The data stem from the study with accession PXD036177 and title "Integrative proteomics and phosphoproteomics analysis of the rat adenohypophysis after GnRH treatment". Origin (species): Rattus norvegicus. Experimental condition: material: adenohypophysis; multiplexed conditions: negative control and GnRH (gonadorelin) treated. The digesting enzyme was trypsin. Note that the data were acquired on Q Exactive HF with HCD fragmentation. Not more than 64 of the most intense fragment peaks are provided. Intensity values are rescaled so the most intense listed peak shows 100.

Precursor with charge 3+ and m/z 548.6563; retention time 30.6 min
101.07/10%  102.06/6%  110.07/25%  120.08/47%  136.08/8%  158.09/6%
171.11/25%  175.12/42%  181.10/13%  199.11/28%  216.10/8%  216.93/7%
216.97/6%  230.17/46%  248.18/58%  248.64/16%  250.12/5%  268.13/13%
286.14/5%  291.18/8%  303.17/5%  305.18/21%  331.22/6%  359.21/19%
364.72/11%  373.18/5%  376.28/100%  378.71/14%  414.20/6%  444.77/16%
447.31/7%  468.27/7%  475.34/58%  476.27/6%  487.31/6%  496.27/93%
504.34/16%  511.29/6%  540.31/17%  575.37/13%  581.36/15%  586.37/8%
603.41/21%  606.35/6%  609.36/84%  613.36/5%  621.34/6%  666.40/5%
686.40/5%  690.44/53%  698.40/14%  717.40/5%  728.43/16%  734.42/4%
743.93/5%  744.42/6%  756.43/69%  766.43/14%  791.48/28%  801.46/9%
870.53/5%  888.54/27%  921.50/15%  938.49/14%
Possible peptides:
#1 (tmt)-EHLFPTSQVK(tmt) (0.99)
PTMs: a TMT 6/10/11-plex tag on the N-terminus and a TMT 6/10/11-plex tag on K10; Formula: C70[13C]8H124N16[15N]2O20; Calculated mass: 1642.9448 Da; Backbone bonds with an ion: 9 of 9; Taxon: Rattus norvegicus; Observed mass: 1642.947 Da; Order not shown by the fragments: none
Annotation: y1 (376.28); b2 (496.27); b3 (609.36); b4 (756.43); y2 (475.34); y4 (690.44); F immonium (120.08); intact tag (230.17); y5 (791.48); internal-PT (199.11); y6 (888.54); internal-PT-CO (171.11); H immonium (110.07); b3^2 (305.18); y3 (603.41); b1 (359.21); y6^2 (444.77); b2^2 (248.64); a4 (728.43); a3 (581.36); b4^2 (378.71); internal-PTS-H2O (268.13); internal-PT-H2O (181.10); Q immonium (101.07); y3-NH3 (586.37); internal-SQ (216.10); E immonium (102.06); internal-PTSQ (414.20); a1 (331.22); internal-PTS (286.14); y6-H2O (870.53)